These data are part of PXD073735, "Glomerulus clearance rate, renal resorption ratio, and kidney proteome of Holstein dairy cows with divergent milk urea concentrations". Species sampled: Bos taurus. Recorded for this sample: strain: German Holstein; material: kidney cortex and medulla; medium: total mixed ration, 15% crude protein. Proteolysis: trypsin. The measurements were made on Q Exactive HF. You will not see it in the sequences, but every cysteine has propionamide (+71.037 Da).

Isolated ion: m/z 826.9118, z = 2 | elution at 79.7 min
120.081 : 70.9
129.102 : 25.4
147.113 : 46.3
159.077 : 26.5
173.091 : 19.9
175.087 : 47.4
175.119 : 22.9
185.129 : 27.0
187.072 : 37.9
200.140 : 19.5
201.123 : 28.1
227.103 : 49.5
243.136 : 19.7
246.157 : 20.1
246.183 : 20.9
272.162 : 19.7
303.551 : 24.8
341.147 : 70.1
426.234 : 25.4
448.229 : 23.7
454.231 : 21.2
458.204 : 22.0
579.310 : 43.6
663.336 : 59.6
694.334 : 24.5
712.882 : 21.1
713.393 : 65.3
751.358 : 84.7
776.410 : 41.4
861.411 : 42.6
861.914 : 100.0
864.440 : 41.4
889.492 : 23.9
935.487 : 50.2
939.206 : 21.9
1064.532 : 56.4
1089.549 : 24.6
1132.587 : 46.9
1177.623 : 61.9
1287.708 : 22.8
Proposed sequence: MGTSVLEALGDGEFVK (firm, 99%)
Error: -2.2 ppm
Intensity explained: 36%
Cleavages seen: 9 of 15
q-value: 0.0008
Protein: Phosphoenolpyruvate carboxykinase, cytosolic [GTP] (PCK1, Q8HYZ4)
Location: 176-191
Taxon: Bos taurus
Order not shown by the fragments: M1-V5, G12-F14
Labelled peaks: 120.081 F immonium, 129.102 y1-H2O, 147.113 y1, 246.183 y2, 458.204 b5-H2O, 579.310 y5, 694.334 y6, 751.358 y7, 864.440 y8, 935.487 y9, 1064.532 y10, 1177.623 y11